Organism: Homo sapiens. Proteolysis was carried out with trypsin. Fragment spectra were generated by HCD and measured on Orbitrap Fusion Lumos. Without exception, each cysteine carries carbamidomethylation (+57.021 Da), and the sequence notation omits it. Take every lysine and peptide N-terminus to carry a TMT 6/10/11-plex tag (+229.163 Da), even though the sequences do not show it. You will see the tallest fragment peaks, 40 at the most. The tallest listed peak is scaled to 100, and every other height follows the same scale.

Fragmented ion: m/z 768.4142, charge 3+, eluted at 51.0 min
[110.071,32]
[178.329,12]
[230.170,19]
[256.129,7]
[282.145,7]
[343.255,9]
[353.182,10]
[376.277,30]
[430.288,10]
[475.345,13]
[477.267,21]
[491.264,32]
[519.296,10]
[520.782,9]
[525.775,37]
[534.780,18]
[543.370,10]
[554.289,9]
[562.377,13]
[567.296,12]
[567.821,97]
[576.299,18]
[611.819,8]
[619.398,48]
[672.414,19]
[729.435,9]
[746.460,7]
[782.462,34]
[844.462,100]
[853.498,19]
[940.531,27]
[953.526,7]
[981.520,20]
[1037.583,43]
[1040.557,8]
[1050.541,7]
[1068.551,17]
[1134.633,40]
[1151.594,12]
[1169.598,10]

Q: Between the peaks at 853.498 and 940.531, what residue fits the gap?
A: Peak-to-peak difference 87.033; matches serine (S), residue mass 87.032.

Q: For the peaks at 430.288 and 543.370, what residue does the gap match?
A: Subtraction gives 113.082, which matches the residue mass of leucine or isoleucine (L/I) (113.084).

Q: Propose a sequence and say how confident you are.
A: LSLEGDHSTPPSAYGSVK
Match probability: 99%
Alternative assignments: -

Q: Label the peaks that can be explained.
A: 110.071: imm. H; 230.170: cleaved tag; 256.129: internal PSA; 282.145: internal PPS; 343.255: b1; 353.182: internal PPSA; 376.277: y1; 430.288: b2; 475.345: y2; 491.264: b7++; 519.296: y8++; 525.775: b8-H2O++; 534.780: b8++; 543.370: b3; 562.377: y3; 567.821: y9++; 576.299: b9-H2O++; 619.398: y4; 672.414: b4; 729.435: b5; 782.462: y5; 844.462: b6; 853.498: y6; 940.531: y7; 953.526: a7; 981.520: b7; 1037.583: y8; 1040.557: a8; 1050.541: b8-H2O; 1068.551: b8; 1134.633: y9; 1151.594: b9-H2O; 1169.598: b9